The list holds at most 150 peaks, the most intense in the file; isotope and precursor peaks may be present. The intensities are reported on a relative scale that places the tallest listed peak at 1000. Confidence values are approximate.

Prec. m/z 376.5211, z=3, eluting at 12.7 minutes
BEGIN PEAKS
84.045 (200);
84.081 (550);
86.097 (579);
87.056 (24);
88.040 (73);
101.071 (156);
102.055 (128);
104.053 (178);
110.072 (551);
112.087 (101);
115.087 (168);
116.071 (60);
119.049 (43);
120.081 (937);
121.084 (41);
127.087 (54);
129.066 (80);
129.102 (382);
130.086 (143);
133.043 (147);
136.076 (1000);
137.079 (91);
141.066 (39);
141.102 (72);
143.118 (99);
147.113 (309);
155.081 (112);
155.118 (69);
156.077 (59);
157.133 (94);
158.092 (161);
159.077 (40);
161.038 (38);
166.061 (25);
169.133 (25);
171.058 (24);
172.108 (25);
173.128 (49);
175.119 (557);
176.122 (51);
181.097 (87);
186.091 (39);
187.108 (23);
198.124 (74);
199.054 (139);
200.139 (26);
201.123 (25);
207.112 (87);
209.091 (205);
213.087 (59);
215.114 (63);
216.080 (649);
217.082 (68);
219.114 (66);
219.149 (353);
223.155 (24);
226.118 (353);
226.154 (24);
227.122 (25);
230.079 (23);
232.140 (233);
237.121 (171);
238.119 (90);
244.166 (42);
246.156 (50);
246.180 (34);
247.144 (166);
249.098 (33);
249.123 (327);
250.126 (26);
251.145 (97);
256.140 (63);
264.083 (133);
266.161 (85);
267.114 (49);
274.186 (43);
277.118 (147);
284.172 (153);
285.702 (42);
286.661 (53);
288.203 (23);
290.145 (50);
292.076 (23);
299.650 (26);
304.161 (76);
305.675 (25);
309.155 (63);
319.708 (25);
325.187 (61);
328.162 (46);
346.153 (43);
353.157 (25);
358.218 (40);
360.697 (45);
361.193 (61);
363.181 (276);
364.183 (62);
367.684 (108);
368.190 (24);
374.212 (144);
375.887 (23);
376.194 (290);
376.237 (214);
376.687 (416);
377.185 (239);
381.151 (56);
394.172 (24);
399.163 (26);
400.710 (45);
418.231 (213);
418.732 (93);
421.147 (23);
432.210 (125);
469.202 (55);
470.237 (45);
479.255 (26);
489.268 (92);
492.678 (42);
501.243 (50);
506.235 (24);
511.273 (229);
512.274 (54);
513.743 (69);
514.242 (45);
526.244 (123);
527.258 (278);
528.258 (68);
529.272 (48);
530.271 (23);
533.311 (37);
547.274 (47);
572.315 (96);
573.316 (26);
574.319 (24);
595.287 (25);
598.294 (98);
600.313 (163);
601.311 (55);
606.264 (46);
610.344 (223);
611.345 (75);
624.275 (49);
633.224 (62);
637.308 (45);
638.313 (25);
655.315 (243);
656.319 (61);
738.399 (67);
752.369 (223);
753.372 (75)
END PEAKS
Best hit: VFEPGAGGEHK
Estimated probability: 99%
PTMs: none; Elemental formula: C50H74N14O16; Mass error: +0.7 ppm; Matched intensity: 33%; From protein: GNAT family N-acetyltransferase (MXAN_0316, Q1DFH7); Position in protein: 323-333; Protein's organism: Myxococcus xanthus
Assignments:
  84.045 imm(E-H2O)
  84.081 imm(K-NH3)
  102.055 imm(E)
  110.072 imm(H)
  120.081 imm(F)
  121.084 imm(F) M+1
  129.102 y1-H2O
  130.086 y1-NH3
  147.113 y1
  207.112 y3++
  219.149 a2
  226.118 PGA internal
  227.122 PGA internal M+1
  247.144 b2
  266.161 y2-H2O
  284.172 y2
  299.650 y6++
  328.162 y7++
  367.684 y8-H2O++
  381.151 GGEH internal
  469.202 PGAGGE internal
  470.237 y4
  506.235 y10-NH3++
  527.258 y5
  528.258 y5 M+1
  598.294 y6
  637.308 y7-H2O
  638.313 y7-H2O M+1
  655.315 y7
  656.319 y7 M+1
  752.369 y8
  753.372 y8 M+1

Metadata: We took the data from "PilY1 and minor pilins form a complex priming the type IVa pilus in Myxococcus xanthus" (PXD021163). The sample was sourced from Myxococcus xanthus DK 1622. Experimental condition: strain: DK1622 derivative. The enzyme used for digestion was trypsin. For these measurements the instrument was Q Exactive.